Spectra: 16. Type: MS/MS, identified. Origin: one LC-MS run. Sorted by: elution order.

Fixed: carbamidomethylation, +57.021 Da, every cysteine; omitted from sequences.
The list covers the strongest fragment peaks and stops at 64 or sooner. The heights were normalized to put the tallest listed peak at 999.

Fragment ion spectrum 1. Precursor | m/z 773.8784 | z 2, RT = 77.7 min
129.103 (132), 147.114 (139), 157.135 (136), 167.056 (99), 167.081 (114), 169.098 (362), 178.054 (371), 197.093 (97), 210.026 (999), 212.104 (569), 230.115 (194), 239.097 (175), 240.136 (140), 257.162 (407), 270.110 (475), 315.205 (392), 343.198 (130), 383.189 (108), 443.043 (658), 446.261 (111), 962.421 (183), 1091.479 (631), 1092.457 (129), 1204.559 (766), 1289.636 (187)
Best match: ASAILEEEEEVEAK (fairly high)
Precursor mass error: +0.8 ppm
Intensity explained: 42%
Observed mass: 1545.742 Da
Labelled peaks: y1 147.114, y4 446.261, y8 962.421, y9 1091.479, y10 1204.559, b3 230.115, b4 343.198, y1-H2O 129.103, b3-H2O 212.104, a4 315.205

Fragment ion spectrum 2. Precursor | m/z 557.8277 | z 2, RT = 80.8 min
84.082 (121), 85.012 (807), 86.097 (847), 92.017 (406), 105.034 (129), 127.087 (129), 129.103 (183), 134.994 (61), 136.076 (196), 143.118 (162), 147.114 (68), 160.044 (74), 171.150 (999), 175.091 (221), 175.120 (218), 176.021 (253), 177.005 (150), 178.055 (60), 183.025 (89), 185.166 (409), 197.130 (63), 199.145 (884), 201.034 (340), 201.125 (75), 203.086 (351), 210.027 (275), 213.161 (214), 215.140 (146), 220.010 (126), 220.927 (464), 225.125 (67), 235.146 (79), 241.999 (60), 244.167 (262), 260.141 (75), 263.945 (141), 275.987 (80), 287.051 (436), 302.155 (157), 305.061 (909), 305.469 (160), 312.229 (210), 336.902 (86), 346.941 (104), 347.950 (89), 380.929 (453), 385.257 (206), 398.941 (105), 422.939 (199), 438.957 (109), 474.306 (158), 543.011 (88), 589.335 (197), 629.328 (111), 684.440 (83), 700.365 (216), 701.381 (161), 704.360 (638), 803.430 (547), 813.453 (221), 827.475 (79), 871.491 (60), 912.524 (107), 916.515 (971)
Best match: VVLVDDSIVR (high)
Precursor mass error: +1.3 ppm
Intensity explained: 35%
Observed mass: 1113.641 Da
Labelled peaks: y1 175.120, y4 474.306, y5 589.335, y6 704.360, y7 803.430, y8 916.515, b2 199.145, b3 312.229, a2 171.150, immonium L/I 86.097
Probable second peptide in the scan: AMVLAEDPLR/2 at m/z 557.80, with b2 203.086, b3 302.155, y3 385.257, y5 629.328, y6 700.365, y7 813.453, y8 912.524

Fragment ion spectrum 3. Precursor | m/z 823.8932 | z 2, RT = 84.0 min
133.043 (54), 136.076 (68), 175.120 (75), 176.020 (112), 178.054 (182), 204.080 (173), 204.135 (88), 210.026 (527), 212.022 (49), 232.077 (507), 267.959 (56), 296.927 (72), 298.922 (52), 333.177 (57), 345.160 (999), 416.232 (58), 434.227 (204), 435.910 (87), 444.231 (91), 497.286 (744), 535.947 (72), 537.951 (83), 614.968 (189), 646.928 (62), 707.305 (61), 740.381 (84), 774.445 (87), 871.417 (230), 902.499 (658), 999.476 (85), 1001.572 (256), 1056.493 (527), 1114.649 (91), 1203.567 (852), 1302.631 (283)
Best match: CALVFGQMNEPPGAR (high)
Precursor mass error: +0.8 ppm
Intensity explained: 60%
Observed mass: 1645.772 Da
Labelled peaks: y1 175.120, y5 497.286, y7 740.381, y8 871.417, y9 999.476, y10 1056.493, y11 1203.567, y12 1302.631, b2 232.077, b3 345.160, b4 444.231, a1 133.043, a2 204.080

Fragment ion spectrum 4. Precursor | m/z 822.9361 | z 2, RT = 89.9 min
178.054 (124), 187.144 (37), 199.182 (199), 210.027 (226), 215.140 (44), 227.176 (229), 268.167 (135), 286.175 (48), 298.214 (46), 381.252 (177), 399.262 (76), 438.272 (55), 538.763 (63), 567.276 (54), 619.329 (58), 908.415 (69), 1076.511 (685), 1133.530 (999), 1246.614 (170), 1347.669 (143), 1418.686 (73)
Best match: ILATLGPASSDEAMIR (fairly high)
Precursor mass error: +1.5 ppm
Intensity explained: 89%
Observed mass: 1643.858 Da
Labelled peaks: y5 619.329, y8 908.415, y10 1076.511, y10^2+ 538.763, y11 1133.530, y11^2+ 567.276, y12 1246.614, y13 1347.669, y14 1418.686, b2 227.176, b3 298.214, b4 399.262, b4-H2O 381.252, a2 199.182, TL-CO internal 187.144, TL internal 215.140, LGP internal 268.167, LAT internal 286.175

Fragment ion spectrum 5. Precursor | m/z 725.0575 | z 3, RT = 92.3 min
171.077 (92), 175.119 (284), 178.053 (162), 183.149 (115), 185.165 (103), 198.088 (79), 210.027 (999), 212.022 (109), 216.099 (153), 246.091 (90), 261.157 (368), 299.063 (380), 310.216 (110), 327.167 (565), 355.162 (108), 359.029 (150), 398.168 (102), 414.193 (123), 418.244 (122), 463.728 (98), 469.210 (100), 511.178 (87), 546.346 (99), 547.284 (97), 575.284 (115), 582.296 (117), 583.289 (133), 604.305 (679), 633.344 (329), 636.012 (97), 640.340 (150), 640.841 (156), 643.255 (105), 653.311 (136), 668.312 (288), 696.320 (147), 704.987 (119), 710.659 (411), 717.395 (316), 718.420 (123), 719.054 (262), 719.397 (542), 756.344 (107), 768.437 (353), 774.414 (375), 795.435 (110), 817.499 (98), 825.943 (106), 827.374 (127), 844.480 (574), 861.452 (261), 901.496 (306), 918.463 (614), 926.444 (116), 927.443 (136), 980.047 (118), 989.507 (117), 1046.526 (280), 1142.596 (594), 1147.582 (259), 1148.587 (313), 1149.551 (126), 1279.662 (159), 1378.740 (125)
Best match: QSGVNPIVVHGGGPQIGAMLNK (fairly high)
Precursor mass error: +1.5 ppm
Intensity explained: 32%
Observed mass: 2172.151 Da
Labelled peaks: y2 261.157, y6 633.344, y12 1142.596, y13 1279.662, y13^2+ 640.340, y14 1378.740, y17^2+ 844.480, y18^2+ 901.496, b2 216.099, b6 583.289, b8 795.435, b2-H2O 198.088, b4-NH3 355.162, b5-NH3 469.210, b18-H2O^2+ 825.943, precursor-H2O^3+ 719.054, precursor-NH3^3+ 719.397, PIV internal 310.216, PIVVH internal 546.346, y13^2+ isotope 640.841

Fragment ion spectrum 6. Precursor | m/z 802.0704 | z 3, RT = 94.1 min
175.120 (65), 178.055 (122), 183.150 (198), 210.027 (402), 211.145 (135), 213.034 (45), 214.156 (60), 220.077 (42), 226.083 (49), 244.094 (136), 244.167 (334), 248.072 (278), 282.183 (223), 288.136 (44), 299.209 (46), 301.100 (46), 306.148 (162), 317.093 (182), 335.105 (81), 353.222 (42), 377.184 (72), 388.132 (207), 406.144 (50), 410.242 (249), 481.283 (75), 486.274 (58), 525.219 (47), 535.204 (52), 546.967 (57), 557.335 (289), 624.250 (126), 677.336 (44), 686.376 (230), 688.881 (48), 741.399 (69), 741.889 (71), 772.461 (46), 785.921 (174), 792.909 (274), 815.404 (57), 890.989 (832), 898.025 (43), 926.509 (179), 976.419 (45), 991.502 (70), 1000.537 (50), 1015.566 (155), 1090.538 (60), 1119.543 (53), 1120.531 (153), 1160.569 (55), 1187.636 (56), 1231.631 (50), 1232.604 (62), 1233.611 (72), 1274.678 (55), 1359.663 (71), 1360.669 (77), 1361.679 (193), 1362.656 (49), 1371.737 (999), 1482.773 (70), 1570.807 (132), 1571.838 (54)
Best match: SCSAFAPIAQPSTAGWSKPALEK (high)
Precursor mass error: +0.0 ppm
Intensity explained: 62%
Observed mass: 2403.189 Da
Labelled peaks: y5 557.335, y7 772.461, y9 1015.566, y12 1274.678, y13 1371.737, y13^2+ 686.376, y15^2+ 785.921, y17^2+ 890.989, y18^2+ 926.509, b2 248.072, b3 335.105, b4 406.144, b6 624.250, y14-NH3 1482.773, y14-H2O^2+ 741.399, y14-NH3^2+ 741.889, b3-H2O 317.093, b4-H2O 388.132, b5-H2O 535.204, a2 220.077, PI-CO internal 183.150, PI internal 211.145, API internal 282.183, SAF-H2O internal 288.136, SAF internal 306.148, APIA internal 353.222, SAFA internal 377.184, PIAQ internal 410.242

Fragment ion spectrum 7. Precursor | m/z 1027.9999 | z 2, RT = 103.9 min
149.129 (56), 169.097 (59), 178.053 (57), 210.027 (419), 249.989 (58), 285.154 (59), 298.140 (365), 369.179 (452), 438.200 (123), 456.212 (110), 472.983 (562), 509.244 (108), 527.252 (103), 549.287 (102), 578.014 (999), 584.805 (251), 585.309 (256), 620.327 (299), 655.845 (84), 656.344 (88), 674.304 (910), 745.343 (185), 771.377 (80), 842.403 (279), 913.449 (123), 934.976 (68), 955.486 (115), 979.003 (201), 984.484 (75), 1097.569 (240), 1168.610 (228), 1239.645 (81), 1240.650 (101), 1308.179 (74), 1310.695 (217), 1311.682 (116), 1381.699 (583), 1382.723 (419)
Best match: KAQDDAAAAIAAAAAAPAEASAE (fairly high)
Precursor mass error: -3.1 ppm
Intensity explained: 53%
Observed mass: 2053.985 Da
Labelled peaks: y7 674.304, y8 745.343, b8 771.377, b9 842.403, b10 955.486, b12 1097.569, b12^2+ 549.287, b13 1168.610, b13^2+ 584.805, b14 1239.645, b14^2+ 620.327, b15 1310.695, b15^2+ 655.845, AP internal 169.097, PAE internal 298.140, APAE internal 369.179, PAEAS internal 456.212, PAEASA internal 527.252, b13^2+ isotope 585.309, b15^2+ isotope 656.344, b14 isotope 1240.650

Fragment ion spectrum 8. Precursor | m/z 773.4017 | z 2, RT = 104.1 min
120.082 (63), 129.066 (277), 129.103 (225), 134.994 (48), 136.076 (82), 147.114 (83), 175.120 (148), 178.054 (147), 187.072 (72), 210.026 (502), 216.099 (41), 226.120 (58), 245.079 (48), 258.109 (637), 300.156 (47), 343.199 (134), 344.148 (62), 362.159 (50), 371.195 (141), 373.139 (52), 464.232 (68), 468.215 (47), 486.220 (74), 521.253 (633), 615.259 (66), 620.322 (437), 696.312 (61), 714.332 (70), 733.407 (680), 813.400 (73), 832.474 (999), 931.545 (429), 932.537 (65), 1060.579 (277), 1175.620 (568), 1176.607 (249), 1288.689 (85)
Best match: AGEIDEVVLVGGMTR (high)
Precursor mass error: +1.3 ppm
Intensity explained: 79%
Observed mass: 1544.789 Da
Labelled peaks: y1 175.120, y4 464.232, y5 521.253, y6 620.322, y7 733.407, y8 832.474, y9 931.545, y10 1060.579, y11 1175.620, y12 1288.689, b2 129.066, b3 258.109, b4 371.195, b5 486.220, b6 615.259, b7 714.332, b8 813.400, b5-H2O 468.215, b7-H2O 696.312, a4 343.199, GE internal 187.072, DE internal 245.079, GEI internal 300.156, DEV internal 344.148

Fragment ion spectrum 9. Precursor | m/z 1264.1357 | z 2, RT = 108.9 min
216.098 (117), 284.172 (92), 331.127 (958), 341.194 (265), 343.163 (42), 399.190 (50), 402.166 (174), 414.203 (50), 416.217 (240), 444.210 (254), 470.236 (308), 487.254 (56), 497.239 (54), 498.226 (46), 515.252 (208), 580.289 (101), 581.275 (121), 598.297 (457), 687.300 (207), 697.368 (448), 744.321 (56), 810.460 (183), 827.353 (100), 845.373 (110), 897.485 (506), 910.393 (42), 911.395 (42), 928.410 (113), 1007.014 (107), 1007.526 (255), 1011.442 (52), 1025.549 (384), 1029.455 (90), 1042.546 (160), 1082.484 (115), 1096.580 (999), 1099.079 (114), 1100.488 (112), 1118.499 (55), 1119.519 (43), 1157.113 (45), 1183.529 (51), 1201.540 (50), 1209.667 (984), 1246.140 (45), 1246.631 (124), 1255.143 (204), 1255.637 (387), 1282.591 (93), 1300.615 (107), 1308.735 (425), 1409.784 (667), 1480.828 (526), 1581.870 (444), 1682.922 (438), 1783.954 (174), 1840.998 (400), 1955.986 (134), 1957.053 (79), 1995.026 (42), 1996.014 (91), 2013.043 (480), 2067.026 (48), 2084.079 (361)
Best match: TNDIAGDGTTTATVLAQSIVQEGHK (high)
Precursor mass error: +0.3 ppm
Intensity explained: 93%
Observed mass: 2526.257 Da
Labelled peaks: y2 284.172, y3 341.194, y4 470.236, y5 598.297, y6 697.368, y7 810.460, y8 897.485, y9 1025.549, y10 1096.580, y11 1209.667, y12 1308.735, y13 1409.784, y14 1480.828, y15 1581.870, y16 1682.922, y17 1783.954, y18 1840.998, y19 1955.986, y20 2013.043, y20^2+ 1007.014, y21 2084.079, y21^2+ 1042.546, y22^2+ 1099.079, b2 216.098, b3 331.127, b4 444.210, b5 515.252, b7 687.300, b8 744.321, b9 845.373, b12 1118.499, y5-H2O 580.289, y5-NH3 581.275, y9-H2O 1007.526, y20-H2O 1995.026, y20-NH3 1996.014, y21-NH3 2067.026, b5-H2O 497.239, b5-NH3 498.226, b9-H2O 827.353, b10-H2O 928.410, b11-H2O 1029.455, b12-H2O 1100.488, b13-H2O 1201.540, b14-H2O 1300.615, a4 416.217, a5 487.254, precursor-H2O^2+ 1255.143, precursor-NH3^2+ 1255.637, NDI internal 343.163, NDIA internal 414.203

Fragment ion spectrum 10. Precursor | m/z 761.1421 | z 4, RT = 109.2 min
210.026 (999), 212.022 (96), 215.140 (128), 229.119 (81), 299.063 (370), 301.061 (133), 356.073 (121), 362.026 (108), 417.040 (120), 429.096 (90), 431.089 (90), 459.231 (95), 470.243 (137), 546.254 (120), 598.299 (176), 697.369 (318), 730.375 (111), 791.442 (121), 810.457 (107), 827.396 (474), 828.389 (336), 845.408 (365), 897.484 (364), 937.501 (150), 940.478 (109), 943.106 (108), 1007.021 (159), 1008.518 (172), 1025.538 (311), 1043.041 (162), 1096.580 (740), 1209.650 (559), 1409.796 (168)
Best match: EVASKTNDIAGDGTTTATVLAQSIVQEGHK (fairly high)
Precursor mass error: +2.6 ppm
Intensity explained: 62%
Observed mass: 3040.539 Da
Labelled peaks: y4 470.243, y5 598.299, y6 697.369, y7 810.457, y8 897.484, y9 1025.538, y10 1096.580, y11 1209.650, y13 1409.796, y15^2+ 791.442, y20^2+ 1007.021, b2 229.119, b7 730.375, b8 845.408, y9-NH3 1008.518, b8-H2O 827.396, b8-NH3 828.389, b9-H2O 940.478

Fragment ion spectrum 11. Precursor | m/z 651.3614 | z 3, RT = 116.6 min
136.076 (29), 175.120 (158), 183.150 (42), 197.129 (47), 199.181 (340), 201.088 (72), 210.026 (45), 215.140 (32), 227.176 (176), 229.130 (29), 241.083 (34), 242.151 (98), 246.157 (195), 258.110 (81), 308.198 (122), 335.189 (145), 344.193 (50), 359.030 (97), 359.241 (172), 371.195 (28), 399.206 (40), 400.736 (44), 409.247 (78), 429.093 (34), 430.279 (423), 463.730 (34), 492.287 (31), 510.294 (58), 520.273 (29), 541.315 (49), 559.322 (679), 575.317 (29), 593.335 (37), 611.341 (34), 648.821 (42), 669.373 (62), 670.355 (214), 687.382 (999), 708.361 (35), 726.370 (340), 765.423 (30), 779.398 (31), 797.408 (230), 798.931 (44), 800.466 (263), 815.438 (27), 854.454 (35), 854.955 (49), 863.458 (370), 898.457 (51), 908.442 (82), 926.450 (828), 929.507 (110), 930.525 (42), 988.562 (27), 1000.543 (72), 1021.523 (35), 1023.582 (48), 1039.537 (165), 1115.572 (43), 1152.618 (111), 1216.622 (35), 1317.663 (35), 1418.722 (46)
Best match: LLPPLTTTDAEIQEALAR (high)
Precursor mass error: -0.1 ppm
Intensity explained: 69%
Observed mass: 1951.062 Da
Labelled peaks: y1 175.120, y2 246.157, y3 359.241, y4 430.279, y5 559.322, y6 687.382, y6^2+ 344.193, y7 800.466, y7^2+ 400.736, y8 929.507, y9 1000.543, y10 1115.572, y11 1216.622, y12 1317.663, y13 1418.722, y16^2+ 863.458, b2 227.176, b10 1023.582, b11 1152.618, y2-NH3 229.130, y5-H2O 541.315, y6-H2O 669.373, y6-NH3 670.355, y6-H2O^2+ 335.189, y16-H2O^2+ 854.454, a2 199.181, LT-H2O internal 197.129, AE internal 201.088, LT internal 215.140, IQ internal 242.151, QE internal 258.110, LPP internal 308.198, EIQ internal 371.195, PPLT internal 409.247, PPLTT internal 510.294, PPLTTT internal 611.341, y16-H2O^2+ isotope 854.955

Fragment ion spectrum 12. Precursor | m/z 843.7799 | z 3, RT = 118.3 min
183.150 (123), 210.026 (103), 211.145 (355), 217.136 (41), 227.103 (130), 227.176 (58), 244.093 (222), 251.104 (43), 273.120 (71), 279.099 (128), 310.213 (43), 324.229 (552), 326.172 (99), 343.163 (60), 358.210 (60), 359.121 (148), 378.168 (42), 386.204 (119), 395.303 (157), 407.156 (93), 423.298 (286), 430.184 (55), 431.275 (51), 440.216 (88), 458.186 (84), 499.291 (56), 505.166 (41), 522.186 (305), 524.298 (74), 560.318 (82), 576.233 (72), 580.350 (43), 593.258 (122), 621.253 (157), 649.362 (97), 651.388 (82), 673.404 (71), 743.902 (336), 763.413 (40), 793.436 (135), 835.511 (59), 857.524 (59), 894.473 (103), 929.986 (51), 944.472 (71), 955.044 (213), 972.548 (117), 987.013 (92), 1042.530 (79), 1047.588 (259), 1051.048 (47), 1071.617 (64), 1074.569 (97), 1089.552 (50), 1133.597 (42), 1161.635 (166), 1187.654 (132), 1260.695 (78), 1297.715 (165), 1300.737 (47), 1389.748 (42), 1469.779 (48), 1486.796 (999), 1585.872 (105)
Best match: YDQDVPLIVPEVNPDAIAGFTKK (high)
Precursor mass error: +0.6 ppm
Intensity explained: 71%
Observed mass: 2528.318 Da
Labelled peaks: y5 580.350, y6 651.388, y8 835.511, y10 1047.588, y10^2+ 524.298, y11 1161.635, y12 1260.695, y13 1389.748, y14 1486.796, y14^2+ 743.902, y15 1585.872, y15^2+ 793.436, y18^2+ 955.044, b2 279.099, b3 407.156, b4 522.186, b5 621.253, b8 944.472, y14-NH3 1469.779, b4-NH3 505.166, a2 251.104, a5 593.258, PL-CO internal 183.150, PL internal 211.145, PE internal 227.103, LI internal 227.176, DQ internal 244.093, VPL internal 310.213, PLI internal 324.229, VPE internal 326.172, QDV internal 343.163, DQD internal 359.121, VPLI internal 423.298, QDVP internal 440.216

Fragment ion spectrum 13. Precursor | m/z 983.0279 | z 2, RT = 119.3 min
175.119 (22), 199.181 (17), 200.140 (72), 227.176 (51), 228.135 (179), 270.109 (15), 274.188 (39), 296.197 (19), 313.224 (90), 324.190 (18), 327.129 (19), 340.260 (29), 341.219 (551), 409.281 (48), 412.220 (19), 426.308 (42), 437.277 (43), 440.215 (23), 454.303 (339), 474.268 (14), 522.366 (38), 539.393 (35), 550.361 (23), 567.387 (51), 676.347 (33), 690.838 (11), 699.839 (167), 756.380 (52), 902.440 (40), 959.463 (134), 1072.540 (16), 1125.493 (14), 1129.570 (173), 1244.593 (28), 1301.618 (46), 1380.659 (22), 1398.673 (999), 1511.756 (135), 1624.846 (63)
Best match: NLLLLPGDGIGPEAMAEVR (high)
Precursor mass error: +0.6 ppm
Intensity explained: 96%
Observed mass: 1964.041 Da
Labelled peaks: y1 175.119, y2 274.188, y4 474.268, y6 676.347, y8 902.440, y9 959.463, y10 1072.540, y11 1129.570, y12 1244.593, y13 1301.618, y14 1398.673, y14^2+ 699.839, y15 1511.756, y15^2+ 756.380, y16 1624.846, b2 228.135, b3 341.219, b4 454.303, b5 567.387, y14-H2O 1380.659, y14-H2O^2+ 690.838, b3-NH3 324.190, b4-NH3 437.277, b5-NH3 550.361, a2 200.140, a3 313.224, a4 426.308, a5 539.393, LL-CO internal 199.181, LL internal 227.176, PGD internal 270.109, PGDG internal 327.129, LLL internal 340.260, PGDGI internal 440.215

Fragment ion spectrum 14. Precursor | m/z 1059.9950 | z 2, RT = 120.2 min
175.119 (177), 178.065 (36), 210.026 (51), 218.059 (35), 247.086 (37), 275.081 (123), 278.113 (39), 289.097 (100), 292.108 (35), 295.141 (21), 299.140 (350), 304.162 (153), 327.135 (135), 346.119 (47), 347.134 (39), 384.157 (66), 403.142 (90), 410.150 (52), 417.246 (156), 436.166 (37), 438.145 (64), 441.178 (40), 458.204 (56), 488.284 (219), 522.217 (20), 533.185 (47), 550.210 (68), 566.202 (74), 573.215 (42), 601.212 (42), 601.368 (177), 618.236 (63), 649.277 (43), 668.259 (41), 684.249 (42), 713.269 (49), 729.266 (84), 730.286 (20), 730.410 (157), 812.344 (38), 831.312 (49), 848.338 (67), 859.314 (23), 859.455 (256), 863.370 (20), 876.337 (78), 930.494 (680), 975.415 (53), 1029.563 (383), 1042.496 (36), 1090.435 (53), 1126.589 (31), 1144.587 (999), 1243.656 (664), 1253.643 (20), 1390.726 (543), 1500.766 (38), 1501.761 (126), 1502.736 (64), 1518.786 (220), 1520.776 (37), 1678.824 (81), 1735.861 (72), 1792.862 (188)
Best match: YYGGCQFVDVAEELAIER (high)
Precursor mass error: +1.2 ppm
Intensity explained: 85%
Observed mass: 2117.975 Da
Labelled peaks: y1 175.119, y2 304.162, y3 417.246, y4 488.284, y5 601.368, y6 730.410, y7 859.455, y8 930.494, y9 1029.563, y10 1144.587, y11 1243.656, y12 1390.726, y13 1518.786, y14 1678.824, y16 1792.862, b2 327.135, b3 384.157, b4 441.178, b5 601.212, b6 729.266, b7 876.337, b8 975.415, b9 1090.435, y13-H2O 1500.766, y13-NH3 1501.761, b7-NH3 859.314, a2 299.140, a5 573.215, a7 848.338, GC internal 218.059, GGC internal 275.081, YGG internal 278.113, CQ internal 289.097, GCQ internal 346.119, GGCQ internal 403.142, CQF internal 436.166, YGGC internal 438.145

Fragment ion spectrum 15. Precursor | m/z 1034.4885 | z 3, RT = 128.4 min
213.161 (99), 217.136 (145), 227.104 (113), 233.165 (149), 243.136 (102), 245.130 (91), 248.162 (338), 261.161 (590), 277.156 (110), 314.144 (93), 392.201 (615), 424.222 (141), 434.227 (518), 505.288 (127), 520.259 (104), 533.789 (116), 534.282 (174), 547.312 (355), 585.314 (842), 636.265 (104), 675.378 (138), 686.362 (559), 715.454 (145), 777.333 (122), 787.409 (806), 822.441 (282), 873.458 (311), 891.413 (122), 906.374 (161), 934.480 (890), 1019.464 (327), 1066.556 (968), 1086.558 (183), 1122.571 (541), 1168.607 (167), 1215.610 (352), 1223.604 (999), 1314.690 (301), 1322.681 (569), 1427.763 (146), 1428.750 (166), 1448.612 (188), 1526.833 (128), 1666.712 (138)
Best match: AMVDSMAAEIGDEGAFAIVTSTFTTPNQAR (fairly high)
Precursor mass error: -1.4 ppm
Intensity explained: 47%
Observed mass: 3100.444 Da
Labelled peaks: y5 585.314, y6 686.362, y7 787.409, y8 934.480, y10 1122.571, y11 1223.604, y12 1322.681, b8 777.333, b9 906.374, b10 1019.464, b15 1448.612, b17 1666.712, IV internal 213.161, EI internal 243.136

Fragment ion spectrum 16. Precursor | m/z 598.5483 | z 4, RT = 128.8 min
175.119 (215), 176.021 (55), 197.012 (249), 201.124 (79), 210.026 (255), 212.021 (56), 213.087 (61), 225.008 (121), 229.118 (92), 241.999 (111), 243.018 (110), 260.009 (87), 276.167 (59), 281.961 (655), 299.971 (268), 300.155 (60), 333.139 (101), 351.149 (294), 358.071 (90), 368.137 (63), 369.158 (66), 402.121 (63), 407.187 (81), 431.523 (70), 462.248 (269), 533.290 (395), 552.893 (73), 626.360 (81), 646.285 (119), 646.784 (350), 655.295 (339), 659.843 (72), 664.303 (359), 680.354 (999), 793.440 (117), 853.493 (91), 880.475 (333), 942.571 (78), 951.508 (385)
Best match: QHQKGEETSTNSIASIFAWTR (fairly high)
Precursor mass error: +1.1 ppm
Intensity explained: 48%
Observed mass: 2390.164 Da
Labelled peaks: y1 175.119, y2 276.167, y3 462.248, y4 533.290, y5 680.354, y6 793.440, y7 880.475, y8 951.508, b12^2+ 664.303, b12-H2O^2+ 655.295, SI internal 201.124

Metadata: Protein digestion was performed with trypsin. The peptides were measured on Q Exactive.